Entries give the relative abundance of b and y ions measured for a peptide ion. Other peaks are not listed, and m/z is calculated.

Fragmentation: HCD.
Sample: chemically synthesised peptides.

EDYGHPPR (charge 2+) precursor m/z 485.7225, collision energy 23
175.119 | 4 (y1); 245.077 | 6 (b2); 253.645 | 7 (y4++); 272.172 | 7 (y2); 282.156 | 5 (y5++); 363.688 | 68 (y6++)
369.224 | 100 (y3); 421.201 | 14 (y7++); 465.162 | 1 (b4); 506.283 | 9 (y4); 563.305 | 12 (y5); 602.221 | 52 (b5)
699.273 | 2 (b6); 726.368 | 6 (y6)

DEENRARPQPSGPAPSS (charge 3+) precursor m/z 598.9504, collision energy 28
106.050 | 2 (y1); 290.135 | 24 (y3); 669.313 | 7 (b12++); 753.358 | 100 (b14++); 845.401 | 5 (b16++)

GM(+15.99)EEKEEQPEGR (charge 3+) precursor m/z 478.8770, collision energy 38
175.119 | 20 (y1); 205.064 | 11 (b2); 229.622 | 20 (y4++); 232.140 | 36 (y2); 334.107 | 3 (b3); 361.183 | 18 (y3)
458.236 | 100 (y4); 463.149 | 4 (b4); 486.741 | 8 (y8++); 586.294 | 9 (y5); 715.337 | 14 (y6); 720.287 | 5 (b6)
844.380 | 12 (y7); 849.329 | 4 (b7)

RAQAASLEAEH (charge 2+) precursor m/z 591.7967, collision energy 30
156.077 | 100 (y1); 285.119 | 12 (y2); 349.701 | 1 (b7++); 356.156 | 14 (y3); 356.204 | 1 (b3); 414.222 | 7 (b8++)
427.241 | 1 (b4); 449.741 | 4 (b9++); 485.199 | 4 (y4); 498.278 | 3 (b5); 585.310 | 6 (b6); 598.283 | 2 (y5)
685.315 | 2 (y6); 698.394 | 9 (b7); 827.437 | 29 (b8); 898.474 | 23 (b9); 1027.517 | 76 (b10)

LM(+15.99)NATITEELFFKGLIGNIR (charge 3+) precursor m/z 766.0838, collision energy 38
175.119 | 16 (y1); 261.127 | 32 (b2); 288.203 | 3 (y2); 375.170 | 16 (b3); 402.246 | 3 (y3); 435.780 | 7 (y8++)
446.207 | 7 (b4); 459.267 | 22 (y4); 509.314 | 1 (y9++); 547.254 | 1 (b5); 572.352 | 19 (y5); 582.848 | 3 (y10++)
639.390 | 4 (y11++); 685.436 | 11 (y6); 703.911 | 3 (y12++); 742.457 | 100 (y7); 768.433 | 4 (y13++); 818.956 | 11 (y14++)
870.552 | 44 (y8); 875.499 | 5 (y15++); 926.022 | 4 (y16++); 961.541 | 1 (y17++); 1017.620 | 52 (y9); 1164.689 | 45 (y10)
1277.773 | 19 (y11); 1406.815 | 12 (y12); 1535.858 | 8 (y13); 1636.906 | 8 (y14)

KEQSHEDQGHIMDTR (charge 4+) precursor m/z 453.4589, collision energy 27
276.167 | 100 (y2); 305.651 | 9 (b5++); 318.163 | 11 (y5++); 370.172 | 7 (b6++); 386.692 | 5 (y6++); 391.194 | 20 (y3)
392.839 | 18 (b10+++); 415.203 | 5 (y7++); 427.686 | 5 (b7++); 430.534 | 5 (b11+++); 446.867 | 7 (y11+++); 475.877 | 5 (y12+++)
479.232 | 9 (y8++); 512.556 | 43 (b13+++); 518.564 | 5 (y13+++); 520.226 | 7 (b9++); 522.234 | 66 (y4); 536.746 | 14 (y9++)
561.578 | 27 (y14+++); 588.755 | 41 (b10++); 601.267 | 25 (y10++); 610.294 | 5 (b5); 635.318 | 27 (y5); 645.297 | 5 (b11++)
1039.444 | 5 (b9)

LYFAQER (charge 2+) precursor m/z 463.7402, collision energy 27
175.119 | 3 (y1); 277.155 | 14 (b2); 304.162 | 1 (y2); 325.666 | 3 (y5++); 407.198 | 1 (y6++); 424.223 | 1 (b3)
432.220 | 6 (y3); 503.257 | 22 (y4); 650.326 | 100 (y5); 813.389 | 18 (y6)

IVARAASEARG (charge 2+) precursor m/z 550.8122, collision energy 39
213.160 | 38 (b2); 232.140 | 3 (y2); 284.197 | 5 (b3); 303.178 | 100 (y3); 409.217 | 4 (y8++); 432.220 | 3 (y4)
440.298 | 15 (b4); 444.736 | 10 (y9++); 494.270 | 4 (y10++); 511.335 | 3 (b5); 513.296 | 21 (b10++); 519.252 | 14 (y5)
582.372 | 6 (b6); 590.289 | 20 (y6); 661.326 | 49 (y7); 669.404 | 13 (b7); 798.447 | 67 (b8); 869.484 | 12 (b9)
888.465 | 2 (y9)

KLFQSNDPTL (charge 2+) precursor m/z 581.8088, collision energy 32
132.102 | 26 (y1); 233.150 | 12 (y2); 242.186 | 6 (b2); 330.202 | 25 (y3); 389.255 | 8 (b3); 417.211 | 6 (b7++)
445.229 | 5 (y4); 516.261 | 4 (b9++); 517.313 | 7 (b4); 718.388 | 8 (b6); 833.415 | 100 (b7); 1031.516 | 15 (b9)

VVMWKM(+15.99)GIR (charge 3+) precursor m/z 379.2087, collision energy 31
175.119 | 31 (y1); 199.144 | 35 (b2); 288.203 | 4 (y2); 310.681 | 28 (y5++); 345.224 | 43 (y3); 403.721 | 53 (y6++)
469.241 | 42 (y7++); 492.260 | 72 (y4); 518.775 | 8 (y8++); 620.355 | 100 (y5); 806.434 | 49 (y6); 937.475 | 3 (y7)

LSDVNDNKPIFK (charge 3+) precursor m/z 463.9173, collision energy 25
147.113 | 7 (y1); 201.123 | 15 (b2); 294.181 | 8 (y2); 316.150 | 2 (b3); 373.732 | 6 (y6++); 488.267 | 14 (y8++)
504.318 | 11 (y4); 537.801 | 19 (y9++); 595.314 | 46 (y10++); 632.413 | 1 (y5); 638.830 | 100 (y11++); 746.456 | 2 (y6)
861.483 | 2 (y7); 975.526 | 4 (y8)

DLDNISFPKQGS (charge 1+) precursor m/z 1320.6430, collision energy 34
229.118 | 6 (b2); 291.130 | 15 (y3); 344.145 | 6 (b3); 419.225 | 11 (y4); 458.188 | 17 (b4); 516.278 | 100 (y5)
571.272 | 10 (b5); 658.304 | 5 (b6); 663.346 | 18 (y6); 750.378 | 11 (y7); 805.373 | 3 (b7); 863.462 | 2 (y8)
977.505 | 3 (y9); 1158.579 | 4 (b10); 1215.600 | 2 (b11)